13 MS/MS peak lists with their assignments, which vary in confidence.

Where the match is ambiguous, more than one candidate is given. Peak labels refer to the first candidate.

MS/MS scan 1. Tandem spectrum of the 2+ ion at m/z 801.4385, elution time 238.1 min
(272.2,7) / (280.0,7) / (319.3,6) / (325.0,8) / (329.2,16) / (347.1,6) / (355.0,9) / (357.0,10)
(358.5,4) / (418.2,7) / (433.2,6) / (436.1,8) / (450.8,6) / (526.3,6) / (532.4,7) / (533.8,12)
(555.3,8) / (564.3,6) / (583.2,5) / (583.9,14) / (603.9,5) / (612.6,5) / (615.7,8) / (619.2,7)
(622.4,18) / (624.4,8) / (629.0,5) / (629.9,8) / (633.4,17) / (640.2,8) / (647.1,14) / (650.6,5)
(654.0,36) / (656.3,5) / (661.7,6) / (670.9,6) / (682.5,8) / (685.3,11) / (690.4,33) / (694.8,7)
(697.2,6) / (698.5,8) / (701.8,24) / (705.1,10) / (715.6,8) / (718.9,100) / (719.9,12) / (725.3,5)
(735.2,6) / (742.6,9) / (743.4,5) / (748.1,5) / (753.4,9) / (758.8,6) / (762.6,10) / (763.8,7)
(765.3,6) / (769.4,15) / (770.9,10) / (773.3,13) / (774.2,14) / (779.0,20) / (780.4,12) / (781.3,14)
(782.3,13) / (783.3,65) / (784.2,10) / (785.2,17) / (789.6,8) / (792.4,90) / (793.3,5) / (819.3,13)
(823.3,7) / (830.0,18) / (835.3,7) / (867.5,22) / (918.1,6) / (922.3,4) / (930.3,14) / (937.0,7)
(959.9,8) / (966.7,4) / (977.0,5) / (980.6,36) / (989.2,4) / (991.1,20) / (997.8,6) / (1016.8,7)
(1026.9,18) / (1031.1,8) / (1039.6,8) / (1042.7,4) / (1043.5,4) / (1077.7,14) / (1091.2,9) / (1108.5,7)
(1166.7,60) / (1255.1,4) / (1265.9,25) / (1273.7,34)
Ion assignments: 792.4 [precursor-H2O²⁺]; 1166.7 [b9]; 980.6 [b7]; 1273.7 [y13]; 1265.9 [b10]; 867.5 [b6]; 622.4 [y7]; 329.2 [b1]; 1077.7 [y11]; 436.1 [y5]; 418.2 [y5-H2O]; 280.0 [y3]; 735.2 [y8]
Likeliest peptide: (tmt)-VPVENVLGEVGGGF
Certainty: 99%
Explained intensity: 26% | Organism: Rattus norvegicus

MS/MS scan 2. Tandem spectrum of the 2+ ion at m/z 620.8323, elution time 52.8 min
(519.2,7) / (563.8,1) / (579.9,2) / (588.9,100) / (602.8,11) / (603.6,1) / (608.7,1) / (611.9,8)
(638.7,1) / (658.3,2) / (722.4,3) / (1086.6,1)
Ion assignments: 611.9 [precursor-H2O²⁺]; 519.2 [b3]; 722.4 [y4]
Likeliest peptide: (tmt)-SSDQM(ox)AK(tmt)
Certainty: 35%

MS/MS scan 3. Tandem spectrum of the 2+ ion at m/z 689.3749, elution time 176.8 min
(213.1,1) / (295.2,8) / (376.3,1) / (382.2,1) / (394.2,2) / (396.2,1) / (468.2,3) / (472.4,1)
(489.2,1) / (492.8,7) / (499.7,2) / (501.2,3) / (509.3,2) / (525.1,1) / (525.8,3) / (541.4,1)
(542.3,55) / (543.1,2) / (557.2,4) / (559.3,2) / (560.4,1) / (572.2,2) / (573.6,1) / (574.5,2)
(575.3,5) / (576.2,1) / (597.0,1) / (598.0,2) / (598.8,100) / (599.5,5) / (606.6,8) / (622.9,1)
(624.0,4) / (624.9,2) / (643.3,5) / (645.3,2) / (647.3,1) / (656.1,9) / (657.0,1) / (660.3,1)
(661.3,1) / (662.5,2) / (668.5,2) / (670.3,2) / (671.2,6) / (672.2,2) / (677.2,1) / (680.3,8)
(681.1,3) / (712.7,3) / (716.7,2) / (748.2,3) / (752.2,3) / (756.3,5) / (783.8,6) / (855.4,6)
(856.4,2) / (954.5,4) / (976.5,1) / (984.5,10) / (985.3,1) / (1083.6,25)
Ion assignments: 1083.6 [b9]; 984.5 [b8]; 295.2 [y2]; 575.3 [y6-H2O]; 394.2 [y3]; 559.3 [b3]; 576.2 [y6-H2O M+1]
Likeliest peptide: (tmt)-ELSEPAGAVIY
Certainty: 85%
Explained intensity: 15% | Organism: Rattus norvegicus

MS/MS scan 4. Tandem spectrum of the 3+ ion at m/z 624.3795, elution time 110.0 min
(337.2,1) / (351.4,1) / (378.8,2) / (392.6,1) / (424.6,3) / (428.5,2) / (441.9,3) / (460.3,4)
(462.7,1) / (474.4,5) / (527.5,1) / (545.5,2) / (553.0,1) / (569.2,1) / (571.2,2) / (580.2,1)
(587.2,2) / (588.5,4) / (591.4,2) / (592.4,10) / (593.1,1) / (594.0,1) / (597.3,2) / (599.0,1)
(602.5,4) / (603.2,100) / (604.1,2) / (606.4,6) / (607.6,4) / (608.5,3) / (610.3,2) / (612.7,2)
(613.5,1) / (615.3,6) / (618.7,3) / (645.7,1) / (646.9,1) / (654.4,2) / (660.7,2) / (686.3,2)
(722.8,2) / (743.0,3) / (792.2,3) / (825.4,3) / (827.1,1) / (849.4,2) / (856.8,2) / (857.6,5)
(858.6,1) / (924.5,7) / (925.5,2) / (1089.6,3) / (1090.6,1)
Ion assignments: 924.5 [y8]; 474.4 [b4²⁺]; 618.7 [precursor-H2O³⁺]; 743.0 [b9²⁺]; 686.3 [b8²⁺]; 925.5 [y8 M+1]
Likeliest peptide: (tmt)-K(tmt)NM(ox)VPQQALVIR
Certainty: 90%
Explained intensity: 10%

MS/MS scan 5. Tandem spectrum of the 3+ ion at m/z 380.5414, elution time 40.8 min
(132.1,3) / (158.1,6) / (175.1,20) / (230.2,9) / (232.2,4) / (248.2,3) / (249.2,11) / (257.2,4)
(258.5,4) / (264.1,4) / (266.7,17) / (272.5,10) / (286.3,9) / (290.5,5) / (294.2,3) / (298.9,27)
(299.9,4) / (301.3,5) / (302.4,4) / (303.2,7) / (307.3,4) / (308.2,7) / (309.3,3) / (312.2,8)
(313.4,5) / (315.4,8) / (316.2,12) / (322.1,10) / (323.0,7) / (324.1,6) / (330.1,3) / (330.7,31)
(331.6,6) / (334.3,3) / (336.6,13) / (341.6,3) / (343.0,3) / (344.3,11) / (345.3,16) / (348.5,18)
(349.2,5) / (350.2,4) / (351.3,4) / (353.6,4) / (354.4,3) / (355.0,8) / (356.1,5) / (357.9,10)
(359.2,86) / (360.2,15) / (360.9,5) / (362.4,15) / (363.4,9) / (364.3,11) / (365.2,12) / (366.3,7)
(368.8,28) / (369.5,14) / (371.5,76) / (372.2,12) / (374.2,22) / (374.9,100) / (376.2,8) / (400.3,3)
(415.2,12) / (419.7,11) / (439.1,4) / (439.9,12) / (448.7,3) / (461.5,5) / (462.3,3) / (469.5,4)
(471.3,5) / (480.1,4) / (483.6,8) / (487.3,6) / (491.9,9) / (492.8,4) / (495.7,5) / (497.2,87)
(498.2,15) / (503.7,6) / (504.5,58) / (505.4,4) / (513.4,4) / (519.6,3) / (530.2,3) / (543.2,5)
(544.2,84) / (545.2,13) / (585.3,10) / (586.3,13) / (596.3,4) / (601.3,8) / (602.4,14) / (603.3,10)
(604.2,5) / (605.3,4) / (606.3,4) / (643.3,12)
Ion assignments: 374.9 [precursor-H2O³⁺]; 497.2 [y4]; 544.2 [b3]; 298.9 [y5²⁺]; 175.1 [y1]; 498.2 [y4 M+1]; 545.2 [b3 M+1]; 415.2 [b2]; 643.3 [b4]; 249.2 [y4²⁺]; 322.1 [b4²⁺]; 483.6 [b7²⁺]; 312.2 [y2]; 301.3 [b1]; 596.3 [y5]
Likeliest peptide: (tmt)-ANEVNAHR
Certainty: 98%
Explained intensity: 33% | Organism: Rattus norvegicus

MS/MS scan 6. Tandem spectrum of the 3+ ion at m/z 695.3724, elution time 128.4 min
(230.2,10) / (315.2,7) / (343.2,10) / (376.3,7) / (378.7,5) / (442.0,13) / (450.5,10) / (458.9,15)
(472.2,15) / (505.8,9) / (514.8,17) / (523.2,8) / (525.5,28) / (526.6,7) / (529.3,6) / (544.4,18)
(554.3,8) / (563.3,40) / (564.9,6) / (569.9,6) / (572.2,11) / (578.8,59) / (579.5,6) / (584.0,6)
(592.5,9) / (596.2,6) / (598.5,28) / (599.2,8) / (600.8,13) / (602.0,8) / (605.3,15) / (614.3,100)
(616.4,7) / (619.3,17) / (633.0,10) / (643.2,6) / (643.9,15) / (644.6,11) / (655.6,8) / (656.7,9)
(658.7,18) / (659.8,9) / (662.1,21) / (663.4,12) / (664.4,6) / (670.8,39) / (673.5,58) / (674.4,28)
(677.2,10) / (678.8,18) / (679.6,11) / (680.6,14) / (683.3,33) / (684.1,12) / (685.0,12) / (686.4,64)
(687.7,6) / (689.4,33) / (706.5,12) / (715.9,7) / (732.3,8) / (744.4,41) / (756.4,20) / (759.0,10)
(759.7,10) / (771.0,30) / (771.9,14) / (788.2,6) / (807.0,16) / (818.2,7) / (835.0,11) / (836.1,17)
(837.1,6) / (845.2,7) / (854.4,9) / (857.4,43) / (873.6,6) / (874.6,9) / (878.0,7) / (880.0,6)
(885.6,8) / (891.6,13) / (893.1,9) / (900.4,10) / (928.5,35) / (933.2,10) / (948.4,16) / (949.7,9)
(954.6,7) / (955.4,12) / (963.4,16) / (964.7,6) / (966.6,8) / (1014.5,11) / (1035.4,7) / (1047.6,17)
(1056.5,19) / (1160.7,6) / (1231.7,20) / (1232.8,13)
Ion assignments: 614.3 [b9²⁺]; 578.8 [b8²⁺]; 673.5 [y5]; 857.4 [y7]; 744.4 [y6]; 670.8 [b10²⁺]; 928.5 [y8]; 689.4 [precursor-H2O³⁺]; 771.0 [b12²⁺]; 674.4 [y5 M+1]; 756.4 [b4]; 1056.5 [y9]; 544.4 [y4]; 514.8 [b7²⁺]; 619.3 [b3]; 807.0 [y14²⁺]; 605.3 [b9-H2O²⁺]; 472.2 [b2]; 891.6 [b14²⁺]; 955.4 [b15²⁺]; 706.5 [b11²⁺]; 835.0 [b13²⁺]; 343.2 [b1]; 900.4 [b6]; 315.2 [a1]; 569.9 [b8-H2O²⁺]; 378.7 [b4²⁺]
Likeliest peptide: (tmt)-LEFHGSQQALAEQLQR
Certainty: 99%
Explained intensity: 45% | Organism: Rattus norvegicus

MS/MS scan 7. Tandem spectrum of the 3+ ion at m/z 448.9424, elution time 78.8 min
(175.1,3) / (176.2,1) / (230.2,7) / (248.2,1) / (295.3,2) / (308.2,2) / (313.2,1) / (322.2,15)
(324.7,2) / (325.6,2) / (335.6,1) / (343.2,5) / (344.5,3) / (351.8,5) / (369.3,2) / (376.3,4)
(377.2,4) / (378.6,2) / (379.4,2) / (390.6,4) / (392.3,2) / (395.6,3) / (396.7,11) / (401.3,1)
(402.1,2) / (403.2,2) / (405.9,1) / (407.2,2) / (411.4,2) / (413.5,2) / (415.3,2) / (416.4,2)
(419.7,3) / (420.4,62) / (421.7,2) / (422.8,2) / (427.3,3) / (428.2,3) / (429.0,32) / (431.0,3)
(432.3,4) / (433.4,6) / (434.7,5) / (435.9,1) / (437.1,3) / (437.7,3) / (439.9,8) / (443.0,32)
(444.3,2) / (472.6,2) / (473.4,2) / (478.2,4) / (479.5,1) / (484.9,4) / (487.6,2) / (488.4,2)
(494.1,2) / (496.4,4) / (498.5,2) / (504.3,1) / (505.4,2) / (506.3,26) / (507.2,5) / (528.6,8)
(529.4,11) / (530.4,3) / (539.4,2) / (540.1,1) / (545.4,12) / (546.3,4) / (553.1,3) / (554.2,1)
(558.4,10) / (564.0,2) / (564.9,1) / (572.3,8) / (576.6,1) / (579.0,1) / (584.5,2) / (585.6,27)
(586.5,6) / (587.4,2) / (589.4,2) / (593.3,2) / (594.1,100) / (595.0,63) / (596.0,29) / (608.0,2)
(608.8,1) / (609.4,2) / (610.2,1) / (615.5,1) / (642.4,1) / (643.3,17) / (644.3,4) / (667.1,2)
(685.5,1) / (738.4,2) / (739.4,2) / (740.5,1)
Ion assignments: 420.4 [y5²⁺]; 443.0 [precursor-H2O³⁺]; 585.6 [b6²⁺]; 506.3 [b2]; 643.3 [b3]; 322.2 [b3²⁺]; 507.2 [b2 M+1]; 644.3 [b3 M+1]; 478.2 [a2]; 377.2 [b1]; 175.1 [y1]; 589.4 [y3]
Likeliest peptide: (tmt)-FEHIGK(tmt)R
Certainty: 98%
Explained intensity: 30%

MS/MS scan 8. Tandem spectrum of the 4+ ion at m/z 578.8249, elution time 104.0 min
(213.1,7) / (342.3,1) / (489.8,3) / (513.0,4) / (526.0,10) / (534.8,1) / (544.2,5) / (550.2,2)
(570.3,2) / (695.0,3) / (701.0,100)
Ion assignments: 701.0 [b12³⁺]; 213.1 [y2]; 544.2 [b10³⁺]; 513.0 [b5²⁺]; 489.8 [b9³⁺]; 570.3 [y3]
Likeliest peptide: (tmt)-EGNHK(tmt)PETDYLK(tmt)PP
Certainty: 90%
Explained intensity: 88% | Organism: Rattus norvegicus

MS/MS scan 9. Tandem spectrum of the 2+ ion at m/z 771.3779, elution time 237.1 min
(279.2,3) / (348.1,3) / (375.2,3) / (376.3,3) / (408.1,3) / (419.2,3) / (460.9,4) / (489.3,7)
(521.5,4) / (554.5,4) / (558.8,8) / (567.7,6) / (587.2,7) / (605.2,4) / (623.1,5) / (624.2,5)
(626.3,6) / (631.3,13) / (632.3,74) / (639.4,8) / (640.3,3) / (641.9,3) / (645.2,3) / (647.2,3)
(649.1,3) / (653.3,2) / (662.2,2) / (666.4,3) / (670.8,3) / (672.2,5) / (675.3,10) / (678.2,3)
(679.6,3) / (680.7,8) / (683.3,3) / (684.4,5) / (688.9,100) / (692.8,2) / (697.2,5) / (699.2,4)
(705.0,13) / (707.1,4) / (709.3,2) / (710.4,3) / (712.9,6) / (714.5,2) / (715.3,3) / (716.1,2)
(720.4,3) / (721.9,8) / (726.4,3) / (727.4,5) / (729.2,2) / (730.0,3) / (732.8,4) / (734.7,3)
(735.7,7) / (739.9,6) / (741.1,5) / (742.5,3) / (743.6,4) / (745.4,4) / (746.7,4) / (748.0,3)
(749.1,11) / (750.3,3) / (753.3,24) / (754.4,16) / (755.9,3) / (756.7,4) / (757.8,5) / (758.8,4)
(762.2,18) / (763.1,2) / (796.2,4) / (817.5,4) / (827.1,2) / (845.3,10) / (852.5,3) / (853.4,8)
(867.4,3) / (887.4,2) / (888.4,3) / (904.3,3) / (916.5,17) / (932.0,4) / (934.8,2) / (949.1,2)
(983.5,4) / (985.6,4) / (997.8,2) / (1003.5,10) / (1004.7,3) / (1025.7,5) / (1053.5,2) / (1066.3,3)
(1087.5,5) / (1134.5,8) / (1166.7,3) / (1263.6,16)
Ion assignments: 762.2 [precursor-H2O²⁺]; 916.5 [b7]; 1263.6 [b10]; 675.3 [b4]; 845.3 [b6]; 1003.5 [b8]; 1134.5 [b9]; 489.3 [b2]; 626.3 [y5]; 697.2 [y6]; 985.6 [b8-H2O]; 279.2 [y2]; 867.4 [y8]; 1004.7 [b8 M+1]; 408.1 [y3]; 1053.5 [y10]
Likeliest peptide: (tmt)-C(cam)VGEGLASMELF
Certainty: 99%
Explained intensity: 19% | Organism: Rattus norvegicus

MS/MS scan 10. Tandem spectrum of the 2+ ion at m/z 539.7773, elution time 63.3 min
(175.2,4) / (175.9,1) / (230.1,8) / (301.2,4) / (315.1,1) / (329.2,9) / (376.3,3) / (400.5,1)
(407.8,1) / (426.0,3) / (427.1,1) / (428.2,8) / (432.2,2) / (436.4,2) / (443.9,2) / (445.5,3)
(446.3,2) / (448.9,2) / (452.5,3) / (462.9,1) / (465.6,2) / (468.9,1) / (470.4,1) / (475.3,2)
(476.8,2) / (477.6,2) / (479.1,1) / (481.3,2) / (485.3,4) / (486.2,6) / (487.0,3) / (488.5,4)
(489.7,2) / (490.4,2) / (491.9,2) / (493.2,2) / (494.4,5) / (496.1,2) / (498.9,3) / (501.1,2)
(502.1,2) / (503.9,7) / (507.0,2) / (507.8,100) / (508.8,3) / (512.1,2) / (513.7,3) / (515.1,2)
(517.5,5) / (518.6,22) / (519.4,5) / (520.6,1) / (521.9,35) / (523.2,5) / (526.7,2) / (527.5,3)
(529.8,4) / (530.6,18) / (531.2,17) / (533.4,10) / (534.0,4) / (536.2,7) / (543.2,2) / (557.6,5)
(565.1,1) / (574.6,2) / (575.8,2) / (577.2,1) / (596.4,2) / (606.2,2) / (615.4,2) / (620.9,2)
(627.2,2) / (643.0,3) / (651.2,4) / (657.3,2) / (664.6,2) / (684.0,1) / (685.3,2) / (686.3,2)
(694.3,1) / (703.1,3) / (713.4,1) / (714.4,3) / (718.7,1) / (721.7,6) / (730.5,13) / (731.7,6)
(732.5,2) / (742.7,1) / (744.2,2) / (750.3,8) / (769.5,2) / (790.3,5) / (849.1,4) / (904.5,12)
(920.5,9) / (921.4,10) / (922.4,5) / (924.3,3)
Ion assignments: 530.6 [precursor-H2O²⁺]; 904.5 [b6]; 329.2 [b1]; 428.2 [b2]; 750.3 [y6]; 536.2 [y4]; 790.3 [b5]; 301.2 [a1]; 175.2 [y1]; 651.2 [y5]
Likeliest peptide: (tmt)-VVDC(cam)SNR
Certainty: 98%
Explained intensity: 15% | Organism: Rattus norvegicus

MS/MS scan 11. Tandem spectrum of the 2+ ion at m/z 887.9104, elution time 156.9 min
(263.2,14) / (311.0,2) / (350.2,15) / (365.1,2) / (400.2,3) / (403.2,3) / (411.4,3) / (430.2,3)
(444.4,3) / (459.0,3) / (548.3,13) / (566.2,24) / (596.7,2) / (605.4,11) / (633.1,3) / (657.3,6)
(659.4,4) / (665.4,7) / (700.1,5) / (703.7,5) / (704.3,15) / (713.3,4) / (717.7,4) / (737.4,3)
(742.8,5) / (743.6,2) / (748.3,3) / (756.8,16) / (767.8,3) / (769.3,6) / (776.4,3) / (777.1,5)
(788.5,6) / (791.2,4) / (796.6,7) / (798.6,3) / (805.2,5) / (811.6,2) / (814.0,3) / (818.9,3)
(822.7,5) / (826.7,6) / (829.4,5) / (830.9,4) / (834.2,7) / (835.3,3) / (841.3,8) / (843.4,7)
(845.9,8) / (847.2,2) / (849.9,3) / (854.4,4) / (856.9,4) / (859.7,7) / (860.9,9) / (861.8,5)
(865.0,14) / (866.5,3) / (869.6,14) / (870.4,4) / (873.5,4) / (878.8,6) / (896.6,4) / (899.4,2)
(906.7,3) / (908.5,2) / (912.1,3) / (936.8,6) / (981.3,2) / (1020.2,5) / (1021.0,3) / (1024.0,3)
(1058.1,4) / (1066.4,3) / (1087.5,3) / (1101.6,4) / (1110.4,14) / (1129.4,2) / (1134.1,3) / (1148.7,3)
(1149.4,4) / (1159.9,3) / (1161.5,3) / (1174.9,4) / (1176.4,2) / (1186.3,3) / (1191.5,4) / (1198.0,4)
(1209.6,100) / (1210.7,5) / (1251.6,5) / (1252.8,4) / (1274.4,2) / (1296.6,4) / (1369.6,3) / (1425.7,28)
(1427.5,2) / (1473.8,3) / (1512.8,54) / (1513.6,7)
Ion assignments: 1209.6 [b9]; 1512.8 [b12]; 1425.7 [b11]; 566.2 [y5]; 350.2 [y3]; 1110.4 [b8 or y10-H2O]; 263.2 [y2]; 548.3 [y5-H2O]; 665.4 [y6]; 1513.6 [b12 M+1]; 1210.7 [b9 M+1]; 1191.5 [b9-H2O]; 1296.6 [b10]; 400.2 [b2]; 776.4 [b5-H2O]; 748.3 [y7-H2O]; 908.5 [b6]
Likeliest peptide: (tmt)-GISC(cam)M(ox)NTTVSESPF
Certainty: 99%
Explained intensity: 44% | Organism: Rattus norvegicus

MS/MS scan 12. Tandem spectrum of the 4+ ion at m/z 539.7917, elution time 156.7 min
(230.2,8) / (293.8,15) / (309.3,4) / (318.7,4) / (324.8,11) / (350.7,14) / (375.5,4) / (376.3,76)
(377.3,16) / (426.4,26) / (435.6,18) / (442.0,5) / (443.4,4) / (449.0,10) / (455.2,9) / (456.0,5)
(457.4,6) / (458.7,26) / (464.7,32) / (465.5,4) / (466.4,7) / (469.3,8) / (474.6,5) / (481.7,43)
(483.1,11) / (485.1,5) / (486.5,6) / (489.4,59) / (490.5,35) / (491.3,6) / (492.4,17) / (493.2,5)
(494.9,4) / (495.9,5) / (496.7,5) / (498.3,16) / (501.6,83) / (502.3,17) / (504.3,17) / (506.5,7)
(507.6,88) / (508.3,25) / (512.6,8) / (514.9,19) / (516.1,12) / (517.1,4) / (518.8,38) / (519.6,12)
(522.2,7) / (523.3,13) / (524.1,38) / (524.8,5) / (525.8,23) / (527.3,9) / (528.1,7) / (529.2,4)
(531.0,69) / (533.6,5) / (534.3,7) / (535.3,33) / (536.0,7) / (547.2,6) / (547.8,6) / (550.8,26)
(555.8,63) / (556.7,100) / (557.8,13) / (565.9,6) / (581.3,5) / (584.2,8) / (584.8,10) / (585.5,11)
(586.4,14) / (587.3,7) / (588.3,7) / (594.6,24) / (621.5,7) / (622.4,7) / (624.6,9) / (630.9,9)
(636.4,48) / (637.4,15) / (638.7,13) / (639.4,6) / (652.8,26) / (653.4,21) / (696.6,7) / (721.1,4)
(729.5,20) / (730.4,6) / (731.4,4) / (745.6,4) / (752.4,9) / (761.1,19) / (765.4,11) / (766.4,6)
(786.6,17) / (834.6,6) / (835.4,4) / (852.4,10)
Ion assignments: 556.7 [b12³⁺]; 507.6 [b11³⁺]; 376.3 [y1]; 555.8 [b7²⁺]; 489.4 [y2]; 636.4 [y3]; 524.1 [y7²⁺]; 535.3 [precursor-H2O⁴⁺]; 464.7 [b10³⁺]; 652.8 [b9²⁺]; 761.1 [b11²⁺]; 637.4 [y3 M+1]; 324.8 [b3²⁺]; 765.4 [y4]; 852.4 [y5]; 584.2 [b8²⁺]; 766.4 [y4 M+1]; 581.3 [y8²⁺]
Likeliest peptide: (tmt)-FRDLFSDGHSEFLK(tmt)
Certainty: 99%
Explained intensity: 38% | Organism: Rattus norvegicus

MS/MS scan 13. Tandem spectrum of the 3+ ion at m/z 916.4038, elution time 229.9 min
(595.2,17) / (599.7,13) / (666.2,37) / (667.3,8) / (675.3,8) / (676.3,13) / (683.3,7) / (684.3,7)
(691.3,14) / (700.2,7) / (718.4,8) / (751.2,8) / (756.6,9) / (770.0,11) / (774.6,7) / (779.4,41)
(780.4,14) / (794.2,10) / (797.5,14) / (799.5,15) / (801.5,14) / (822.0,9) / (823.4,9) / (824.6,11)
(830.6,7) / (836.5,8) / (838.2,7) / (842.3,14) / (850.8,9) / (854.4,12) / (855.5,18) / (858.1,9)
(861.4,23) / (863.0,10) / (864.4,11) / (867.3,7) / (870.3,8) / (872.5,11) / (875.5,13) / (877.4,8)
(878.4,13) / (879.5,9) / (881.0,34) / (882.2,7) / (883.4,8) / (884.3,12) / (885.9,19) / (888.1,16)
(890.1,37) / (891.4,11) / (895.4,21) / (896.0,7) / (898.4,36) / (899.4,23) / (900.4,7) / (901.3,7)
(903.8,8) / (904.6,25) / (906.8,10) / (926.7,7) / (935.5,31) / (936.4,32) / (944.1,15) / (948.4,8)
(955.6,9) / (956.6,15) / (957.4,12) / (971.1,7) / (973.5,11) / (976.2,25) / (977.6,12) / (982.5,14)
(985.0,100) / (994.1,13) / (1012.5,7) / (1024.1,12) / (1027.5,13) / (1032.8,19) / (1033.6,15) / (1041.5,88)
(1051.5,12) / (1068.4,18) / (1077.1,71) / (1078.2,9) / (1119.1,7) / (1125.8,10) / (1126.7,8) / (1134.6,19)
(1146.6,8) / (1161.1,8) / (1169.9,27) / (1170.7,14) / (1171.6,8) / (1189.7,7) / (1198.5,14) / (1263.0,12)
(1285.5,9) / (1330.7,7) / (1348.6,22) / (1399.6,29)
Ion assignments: 985.0 [b15²⁺]; 1041.5 [b16²⁺]; 1077.1 [b17²⁺]; 779.4 [y8]; 666.2 [y7]; 936.4 [b6]; 935.5 [b14²⁺]; 1399.6 [b10]; 1348.6 [y13]; 1134.6 [b18²⁺]; 885.9 [b13²⁺]; 595.2 [y6]; 1198.5 [b8]; 780.4 [y8 M+1]; 878.4 [y9]; 1051.5 [b7]; 977.6 [y10]; 1285.5 [b9]; 823.4 [b5]; 879.5 [y9 M+1]; 667.3 [y7 M+1]; 1189.7 [b20-H2O²⁺]
Likeliest peptide: (tmt)-SEFDDIDM(ox)SNPNC(cam)VVIADAGEGF
Certainty: 90%
Explained intensity: 39%

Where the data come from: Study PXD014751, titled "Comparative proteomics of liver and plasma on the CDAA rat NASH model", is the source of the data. Source organism: Rattus norvegicus. Sample conditions: strain: Han Wistar (RjHan:WI); time: 12 weeks on diet; diet: CDAA and CSAA animals mixed in one TMT plex. The sample was digested using trypsin. Spectra from Orbitrap Fusion Lumos, fragmentation method CID. Fragment masses are of low resolution, good to about 0.5 m/z.